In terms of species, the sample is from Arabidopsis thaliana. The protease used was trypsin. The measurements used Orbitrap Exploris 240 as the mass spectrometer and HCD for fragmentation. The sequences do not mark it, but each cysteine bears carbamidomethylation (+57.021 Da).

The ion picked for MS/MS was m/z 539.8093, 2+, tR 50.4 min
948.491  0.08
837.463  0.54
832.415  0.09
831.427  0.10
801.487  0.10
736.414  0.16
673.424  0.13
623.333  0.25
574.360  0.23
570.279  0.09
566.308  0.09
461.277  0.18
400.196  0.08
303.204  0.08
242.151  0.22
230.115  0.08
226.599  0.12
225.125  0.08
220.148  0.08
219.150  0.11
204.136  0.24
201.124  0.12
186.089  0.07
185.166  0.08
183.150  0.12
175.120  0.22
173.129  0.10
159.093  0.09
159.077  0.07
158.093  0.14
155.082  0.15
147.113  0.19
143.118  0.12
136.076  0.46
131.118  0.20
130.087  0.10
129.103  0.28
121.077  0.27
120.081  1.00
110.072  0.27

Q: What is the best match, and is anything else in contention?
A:
#1 IQTLGPFFR: 0.99

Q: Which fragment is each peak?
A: 120.081 [immonium F], 158.093 [y1-NH3], 175.120 [y1], 225.125 [b2-NH3], 242.151 [b2], 566.308 [y4], 623.333 [y5], 736.414 [y6], 837.463 [y7], 948.491 [y8-NH3]